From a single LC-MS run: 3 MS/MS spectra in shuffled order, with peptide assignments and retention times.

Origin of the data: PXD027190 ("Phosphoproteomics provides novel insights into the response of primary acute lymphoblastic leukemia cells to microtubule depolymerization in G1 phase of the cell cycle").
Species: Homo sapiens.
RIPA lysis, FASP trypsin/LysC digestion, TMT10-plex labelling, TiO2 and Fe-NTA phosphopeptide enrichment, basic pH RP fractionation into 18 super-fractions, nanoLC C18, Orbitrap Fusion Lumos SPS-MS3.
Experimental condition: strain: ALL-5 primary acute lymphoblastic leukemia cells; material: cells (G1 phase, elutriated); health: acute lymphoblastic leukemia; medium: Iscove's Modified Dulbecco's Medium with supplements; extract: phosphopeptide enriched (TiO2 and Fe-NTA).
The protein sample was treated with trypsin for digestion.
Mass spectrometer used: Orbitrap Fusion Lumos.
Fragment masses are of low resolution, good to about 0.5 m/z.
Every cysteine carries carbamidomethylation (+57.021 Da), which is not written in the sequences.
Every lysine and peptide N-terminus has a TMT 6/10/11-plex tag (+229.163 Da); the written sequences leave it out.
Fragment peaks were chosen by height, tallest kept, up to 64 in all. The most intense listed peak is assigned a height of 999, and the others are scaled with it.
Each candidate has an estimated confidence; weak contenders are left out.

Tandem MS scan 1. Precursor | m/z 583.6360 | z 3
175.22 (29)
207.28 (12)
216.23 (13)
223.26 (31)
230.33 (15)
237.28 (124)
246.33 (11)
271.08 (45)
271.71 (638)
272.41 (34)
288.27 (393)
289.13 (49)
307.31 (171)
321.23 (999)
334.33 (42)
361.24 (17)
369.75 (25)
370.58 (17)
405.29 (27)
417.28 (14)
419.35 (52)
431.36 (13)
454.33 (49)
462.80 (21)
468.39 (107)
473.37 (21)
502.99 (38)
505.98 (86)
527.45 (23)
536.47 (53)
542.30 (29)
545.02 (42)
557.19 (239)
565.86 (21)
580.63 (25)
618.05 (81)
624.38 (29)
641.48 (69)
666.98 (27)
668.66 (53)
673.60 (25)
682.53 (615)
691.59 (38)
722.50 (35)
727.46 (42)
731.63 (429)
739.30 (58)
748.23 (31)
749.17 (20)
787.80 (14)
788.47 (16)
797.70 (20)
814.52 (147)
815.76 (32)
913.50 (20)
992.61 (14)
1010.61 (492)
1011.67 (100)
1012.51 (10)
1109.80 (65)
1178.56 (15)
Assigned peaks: 175.22 is y1+ +R | 288.27 is y2+ +I | 417.28 is y3+ +E | 727.46 is y5+ +FY | 814.52 is y6+ +S | 913.50 is y7+ +V | 1010.61 is y8+ +P | 505.98 is y8++ | 1109.80 is y9+ +V | 473.37 is b2+ +SR | 237.28 is b2++ | 468.39 is b6++ | 666.98 is b9++ +SFY | 731.63 is b10++ +E | 542.30 is b3-H3PO4+ | 271.71 is b3-H3PO4++ | 641.48 is b4-H3PO4+ | 369.75 is b5-H3PO4++ | 419.35 is b6-H3PO4++ | 462.80 is b7-H3PO4++ | 502.99 is b7-H2O++ | 536.47 is b8-H3PO4++ | 618.05 is b9-H3PO4++ | 682.53 is b10-H3PO4++ | 1011.67 is y8+ isotope
Likeliest peptide: SRS[Phospho]VPVSFYEIR
Probability correct: 95%
Competing matches: S[Phospho]RSVPVSFYEIR (5%)
Positional isomers that this scan does not fully resolve.
Recorded at 26.8 min

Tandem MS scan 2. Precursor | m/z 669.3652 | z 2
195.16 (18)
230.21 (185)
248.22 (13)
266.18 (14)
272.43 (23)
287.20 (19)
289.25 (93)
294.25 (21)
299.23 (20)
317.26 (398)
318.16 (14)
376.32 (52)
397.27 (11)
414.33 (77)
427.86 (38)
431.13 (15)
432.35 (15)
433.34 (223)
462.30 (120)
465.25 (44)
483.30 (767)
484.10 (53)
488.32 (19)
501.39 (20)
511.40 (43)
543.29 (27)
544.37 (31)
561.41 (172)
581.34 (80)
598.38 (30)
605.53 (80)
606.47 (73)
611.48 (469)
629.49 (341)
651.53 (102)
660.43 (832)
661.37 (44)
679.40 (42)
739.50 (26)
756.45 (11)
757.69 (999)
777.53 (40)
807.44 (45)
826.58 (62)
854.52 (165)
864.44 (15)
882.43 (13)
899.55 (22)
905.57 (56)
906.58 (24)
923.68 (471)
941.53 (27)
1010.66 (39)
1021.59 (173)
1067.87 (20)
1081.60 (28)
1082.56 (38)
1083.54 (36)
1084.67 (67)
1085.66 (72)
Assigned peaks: 376.32 is y1+ +K | 433.34 is y2+ +G | 561.41 is y3+ +Q | 757.69 is y5+ +PV | 1021.59 is y7+ +PS[Phospho] | 511.40 is y7++ | 317.26 is b1+ +S | 414.33 is b2+ +P | 581.34 is b3+ +S[Phospho] | 777.53 is b5+ +PV | 905.57 is b6+ +Q | 544.37 is y3-NH3+ | 739.50 is y5-H2O+ | 826.58 is y6-H3PO4+ | 923.68 is y7-H3PO4+ | 462.30 is y7-H3PO4++ | 483.30 is b3-H3PO4+ | 679.40 is b5-H3PO4+ | 807.44 is b6-H3PO4+ | 864.44 is b7-H3PO4+ | 289.25 is a1+
Likeliest peptide: SPS[Phospho]PVQGK
Probability correct: 99%
Recorded at 16.3 min

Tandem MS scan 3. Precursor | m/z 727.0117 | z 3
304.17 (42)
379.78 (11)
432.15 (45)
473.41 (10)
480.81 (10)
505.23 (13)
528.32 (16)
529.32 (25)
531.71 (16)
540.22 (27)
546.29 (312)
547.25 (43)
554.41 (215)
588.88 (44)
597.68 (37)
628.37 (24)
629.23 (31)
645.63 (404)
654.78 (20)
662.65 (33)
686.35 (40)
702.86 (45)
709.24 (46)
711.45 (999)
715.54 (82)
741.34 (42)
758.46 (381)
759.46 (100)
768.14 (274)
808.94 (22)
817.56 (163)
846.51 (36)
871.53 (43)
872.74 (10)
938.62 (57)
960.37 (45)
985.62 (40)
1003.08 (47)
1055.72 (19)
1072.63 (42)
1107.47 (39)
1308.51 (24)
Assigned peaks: 304.17 is y2+ +ER | 546.29 is y4+ +NQ | 758.46 is y6+ +LV | 871.53 is y7+ +I | 985.62 is y8+ +N | 1072.63 is y9+ +S | 686.35 is b4+ | 846.51 is b5+ +C | 960.37 is b6+ +N | 1107.47 is b7+ +F | 554.41 is b7++ | 1308.51 is b9+ +SN | 654.78 is b9++ | 711.45 is b10++ +I | 768.14 is b11++ +L | 817.56 is b12++ +V | 938.62 is b14++ +NQ | 1003.08 is b15++ +E | 529.32 is y4-NH3+ | 628.37 is y5-NH3+ | 741.34 is y6-NH3+ | 588.88 is b8-H2O++ | 645.63 is b9-H2O++ | 662.65 is b10-H3PO4++ | 547.25 is y4+ isotope | 759.46 is y6+ isotope
Likeliest peptide: FS[Phospho]AACNFSNILVNQER
Probability correct: 99%
Recorded at 38.3 min